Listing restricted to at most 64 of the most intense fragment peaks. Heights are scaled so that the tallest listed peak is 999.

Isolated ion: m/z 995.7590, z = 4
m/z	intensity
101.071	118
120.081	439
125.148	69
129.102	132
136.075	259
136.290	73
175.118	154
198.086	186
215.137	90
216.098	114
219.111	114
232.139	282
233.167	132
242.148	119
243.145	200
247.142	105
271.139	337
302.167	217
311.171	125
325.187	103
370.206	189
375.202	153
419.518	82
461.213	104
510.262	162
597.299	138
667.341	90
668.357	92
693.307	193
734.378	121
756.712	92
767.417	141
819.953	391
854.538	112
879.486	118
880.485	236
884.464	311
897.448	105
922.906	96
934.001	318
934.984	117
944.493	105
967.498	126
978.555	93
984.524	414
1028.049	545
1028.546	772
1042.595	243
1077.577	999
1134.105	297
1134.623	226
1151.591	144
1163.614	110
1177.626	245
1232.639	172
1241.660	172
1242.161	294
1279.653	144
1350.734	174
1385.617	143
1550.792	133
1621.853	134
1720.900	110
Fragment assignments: y1 at 175.118; y2 at 232.139; y5 at 461.213; y16²⁺ at 819.953; y17²⁺ at 884.464; y18²⁺ at 934.001; y19²⁺ at 984.524; y20²⁺ at 1028.049; y21²⁺ at 1077.577; y22²⁺ at 1134.105; y23²⁺ at 1177.626; y24²⁺ at 1241.660; b2 at 247.142; b3 at 375.202; b12 at 1385.617; y16-NH3 at 1621.853; y24-H2O²⁺ at 1232.639; QS-H2O internal at 198.086; TL internal at 215.137; QS internal at 216.098; IQ internal at 242.148; Imm-Q at 101.071; Imm-F at 120.081; Imm-Y at 136.075; y20²⁺ iso1 at 1028.546; y24²⁺ iso1 at 1242.161
Likeliest peptide: VFQSNANYAENFIQSIVSTVEPALRQEATLVVGGDGR (0.90)
Chemical formula: C174H275N49O58; Precursor mass error: -0.2 ppm; Intensity explained: 59%; Bonds covered: 15 of 36; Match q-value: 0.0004; Measured neutral mass: 3979.007 Da

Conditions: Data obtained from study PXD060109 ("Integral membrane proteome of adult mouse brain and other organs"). The biological material was derived from Mus musculus. Sample details: genotype: wild type; material: bladder; extract: integral membrane fraction (carbonate-extracted); time: adult. Cleavage enzyme: trypsin.